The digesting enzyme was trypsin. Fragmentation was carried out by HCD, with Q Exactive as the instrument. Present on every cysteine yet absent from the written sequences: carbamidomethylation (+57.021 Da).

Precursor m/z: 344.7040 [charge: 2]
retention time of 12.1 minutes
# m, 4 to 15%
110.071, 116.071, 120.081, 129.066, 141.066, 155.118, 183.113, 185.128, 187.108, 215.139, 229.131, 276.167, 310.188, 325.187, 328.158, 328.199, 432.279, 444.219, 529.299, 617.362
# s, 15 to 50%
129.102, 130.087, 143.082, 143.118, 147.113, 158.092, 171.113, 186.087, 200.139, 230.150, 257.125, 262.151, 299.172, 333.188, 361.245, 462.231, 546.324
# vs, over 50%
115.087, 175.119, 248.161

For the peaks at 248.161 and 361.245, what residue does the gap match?
The spacing of 113.084 matches leucine or isoleucine (L/I), whose residue mass is 113.084.

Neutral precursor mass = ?
Applying (m/z − 1.00728) × 2 yields 687.393 Da.

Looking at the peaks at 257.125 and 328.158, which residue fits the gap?
That is a gap of 71.033, so it matches alanine (A) (residue mass 71.037).

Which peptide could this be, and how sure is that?
AANAITK
Chance of being right: 0.99

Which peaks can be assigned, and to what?
115.087  a2
248.161  y2
186.087  internal AN
147.113  y1
129.102  y1-H2O
158.092  internal AN-CO
143.082  b2
257.125  b3
130.087  y1-NH3
546.324  y5
299.172  internal NAI
361.245  y3
230.150  y2-H2O
432.279  y4
617.362  y6
215.139  internal IT
529.299  y5-NH3
328.158  b4
185.128  internal AI
229.131  a3